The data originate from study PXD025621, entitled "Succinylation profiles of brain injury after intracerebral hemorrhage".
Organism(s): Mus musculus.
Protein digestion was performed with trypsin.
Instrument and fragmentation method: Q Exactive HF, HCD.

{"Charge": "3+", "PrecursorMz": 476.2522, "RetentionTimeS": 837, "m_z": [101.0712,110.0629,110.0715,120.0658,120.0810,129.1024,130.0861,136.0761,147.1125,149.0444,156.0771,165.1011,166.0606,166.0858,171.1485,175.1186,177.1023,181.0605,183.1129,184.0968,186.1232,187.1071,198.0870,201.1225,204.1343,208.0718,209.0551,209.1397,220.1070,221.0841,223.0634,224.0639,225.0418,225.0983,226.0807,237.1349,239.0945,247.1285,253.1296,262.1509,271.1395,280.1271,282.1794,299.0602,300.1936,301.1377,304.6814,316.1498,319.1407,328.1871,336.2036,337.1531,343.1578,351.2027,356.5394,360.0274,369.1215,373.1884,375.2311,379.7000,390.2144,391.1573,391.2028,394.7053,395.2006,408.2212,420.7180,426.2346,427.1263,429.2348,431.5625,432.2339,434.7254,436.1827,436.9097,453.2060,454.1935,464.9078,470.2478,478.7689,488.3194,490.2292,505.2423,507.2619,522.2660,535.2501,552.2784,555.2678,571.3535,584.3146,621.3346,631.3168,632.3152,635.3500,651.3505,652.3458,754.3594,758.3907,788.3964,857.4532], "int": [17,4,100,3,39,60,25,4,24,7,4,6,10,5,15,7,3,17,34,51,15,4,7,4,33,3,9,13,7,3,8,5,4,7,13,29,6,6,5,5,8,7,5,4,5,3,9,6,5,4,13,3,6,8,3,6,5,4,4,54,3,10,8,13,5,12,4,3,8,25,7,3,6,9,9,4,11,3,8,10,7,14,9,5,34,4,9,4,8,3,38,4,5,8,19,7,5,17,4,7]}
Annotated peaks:
y1: 147.1125
y2: 204.1343
y3: 351.2027
y4: 408.2212
y5: 522.2660
y6: 621.3346
y7: 758.3907
y7 2+: 379.7000
y8: 857.4532
y8 2+: 429.2348
y9 2+: 478.7689
y1-H2O: 129.1024
y1-NH3: 130.0861
y2-H2O: 186.1232
y2-NH3: 187.1071
y4-H2O: 390.2144
y5-NH3: 505.2423
y8-NH3 2+: 420.7180
y10-NH3 2+: 584.3146
b2-H2O: 225.0983
b2-NH3: 226.0807
b3-H2O: 453.2060
b3-NH3: 454.1935
b4-H2O: 552.2784
b5-H2O: 651.3505
b6-H2O: 788.3964
b6-H2O 2+: 394.7053
b6-NH3 2+: 395.2006
b11-NH3 2+: 632.3152
a1: 101.0712
parent-H2O 3+: 470.2478
int. VH-CO: 209.1397
int. VH: 237.1349
int. VNG: 271.1395
int. K(+100.02)V-CO: 300.1936
int. NGF: 319.1407
int. K(+100.02)V: 328.1871
int. VVH: 336.2036
int. NK(+100.02): 343.1578
imm. H: 110.0715
imm. F: 120.0810
Call: QNK(+100.02)VVHVNGFGK - confident
Precursor mass error: -1.2 ppm
Explained intensity: 62%
Cleavages seen: 9 of 11
Protein: Dihydrolipoyl dehydrogenase, mitochondrial (Dld, O08749)
Position in protein: 144-155
Organism: Mus musculus